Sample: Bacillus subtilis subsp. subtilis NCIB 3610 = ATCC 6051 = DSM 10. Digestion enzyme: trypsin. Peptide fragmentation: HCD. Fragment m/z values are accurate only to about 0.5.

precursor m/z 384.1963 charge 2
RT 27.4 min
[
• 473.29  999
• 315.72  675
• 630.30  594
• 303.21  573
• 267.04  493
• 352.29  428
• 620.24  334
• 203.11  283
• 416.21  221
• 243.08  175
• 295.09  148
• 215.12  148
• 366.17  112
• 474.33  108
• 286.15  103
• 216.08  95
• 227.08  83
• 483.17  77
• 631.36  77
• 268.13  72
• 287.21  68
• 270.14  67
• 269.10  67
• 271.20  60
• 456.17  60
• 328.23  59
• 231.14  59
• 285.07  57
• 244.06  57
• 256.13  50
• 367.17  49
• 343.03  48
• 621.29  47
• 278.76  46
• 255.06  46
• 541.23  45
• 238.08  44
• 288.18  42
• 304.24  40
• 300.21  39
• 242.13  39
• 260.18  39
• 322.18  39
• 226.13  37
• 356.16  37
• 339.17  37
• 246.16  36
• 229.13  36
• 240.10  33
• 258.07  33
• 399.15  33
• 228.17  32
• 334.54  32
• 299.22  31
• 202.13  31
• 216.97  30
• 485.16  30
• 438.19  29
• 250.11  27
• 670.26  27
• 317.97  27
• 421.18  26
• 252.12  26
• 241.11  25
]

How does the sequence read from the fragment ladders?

With m/z 384.1963 and charge 2+, the precursor has a neutral mass of 766.378 Da.

The y ladder begins at 19.018 (water plus a proton) and is read from the C-terminus:
y2 246.16: +227.14 = possibly A + R, or K/Q + V, or L/I + N (order not shown)
y3 303.21: +57.05 = G
y4 416.21: +113.00 = L/I
y5 473.29: +57.08 = G
y6 620.24: +146.95 = F
Between the last y ion and the whole peptide (MH+): 147.15 = maybe F, or M(+15.99)

Series: b; read from: N-terminus; start: a proton (1.007):
b2 295.09: +294.08 = possibly F + F, or F + M(+15.99), or M + Y, or M(+15.99) + M(+15.99) (order not shown)
b3 352.29: +57.20 = G

Combined: {147.15}FGLG{227.14}. These steps give only the mass of each gap. Any L could be I.

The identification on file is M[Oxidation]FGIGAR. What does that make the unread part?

147.15: M[Oxidation], 147.035 by calculation
227.14: AR, 227.138 by calculation
The peptide's calculated mass is 766.380 Da.

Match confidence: confident
What each peak is:
- y2+, 246.16
- y3+, 303.21
- y4+, 416.21
- y5+, 473.29
- y6+, 620.24
- b2+, 295.09
- b3+, 352.29
- y2-NH3+, 229.13
- y3-NH3+, 286.15
- a2+, 267.04
- y5+ 13C, 474.33
- y6+ 13C, 621.29